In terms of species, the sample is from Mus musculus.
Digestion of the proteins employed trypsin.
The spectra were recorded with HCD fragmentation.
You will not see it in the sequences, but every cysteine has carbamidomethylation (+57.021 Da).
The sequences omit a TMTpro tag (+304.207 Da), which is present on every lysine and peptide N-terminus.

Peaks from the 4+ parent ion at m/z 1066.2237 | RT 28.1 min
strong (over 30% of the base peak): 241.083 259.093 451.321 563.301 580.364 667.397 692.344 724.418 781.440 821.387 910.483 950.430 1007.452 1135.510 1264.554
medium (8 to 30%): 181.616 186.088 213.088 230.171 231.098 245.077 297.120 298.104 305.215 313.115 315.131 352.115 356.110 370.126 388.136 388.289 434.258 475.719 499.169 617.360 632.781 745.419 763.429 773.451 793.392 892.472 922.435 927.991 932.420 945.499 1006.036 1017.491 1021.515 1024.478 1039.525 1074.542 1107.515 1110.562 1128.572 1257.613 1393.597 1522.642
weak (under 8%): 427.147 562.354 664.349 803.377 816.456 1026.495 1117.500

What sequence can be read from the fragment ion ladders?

The neutral mass of the precursor (m/z 1066.2237, 4+) is 4260.866 Da.

y ladder, starting at 19.018 for water plus a proton, read from the C-terminus:
y1 451.321: +432.303 = K(+304.21)
y2 580.364: +129.043 = E
y3 667.397: +87.033 = S
y4 724.418: +57.021 = G
y5 781.440: +57.022 = G
y6 910.483: +129.043 = E
y7 1039.525: +129.042 = E
y8 1110.562: +71.037 = A
From the final y ion to the full peptide (MH+): 3151.31 = a gap (residues unknown)

b series, N-terminal residue first, counted from a proton (1.007):
b1 434.258: +433.251 = E with the terminal +304.21
b2 563.301: +129.043 = E
b3 692.344: +129.043 = E
b4 821.387: +129.043 = E
b5 950.430: +129.043 = E
b6 1007.452: +57.022 = G
b7 1135.510: +128.058 = Q
b8 1264.554: +129.044 = E
b9 1393.597: +129.043 = E
b10 1522.642: +129.045 = E

From b 1522.642, y 1110.562 and the neutral mass: 1629.68 = a gap (residues unknown)

Partial sequence: EEEEEGQEEE<gap 1629.68>AEEGGSEK.

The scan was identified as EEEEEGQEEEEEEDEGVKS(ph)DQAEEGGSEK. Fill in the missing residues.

1629.68 Da is EEEDEGVK(tmtpro)S(ph)DQ, whose residues add up to 1629.673.
Calculated mass 4260.854 Da; observed 4260.866 Da.

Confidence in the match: almost certain
What each peak is:
int GQ	186.088
int EE-CO	231.098
int EE-H2O	241.083
int ED	245.077
int EE	259.093
int EGQ-H2O	297.120
intact tag	305.215
int EGQ	315.131
int EEE-H2O	370.126
int EEE	388.136
b_1	434.258
y_1	451.321
y_2-H2O	562.354
b_2	563.301
y_2	580.364
a_3	664.349
y_3	667.397
b_3	692.344
y_4	724.418
y_5-H2O	763.429
y_5	781.440
a_4	793.392
b_4-H2O	803.377
b_4	821.387
y_6-H2O	892.472
y_6	910.483
a_5	922.435
y_12-H3PO4(2+)	927.991
b_5-H2O	932.420
b_5	950.430
y_14-H3PO4(2+)	1006.036
b_6	1007.452
y_7-H2O	1021.515
y_7	1039.525
a_7	1107.515
y_8	1110.562
b_7-H2O	1117.500
b_7	1135.510
b_8	1264.554
b_9	1393.597
b_10	1522.642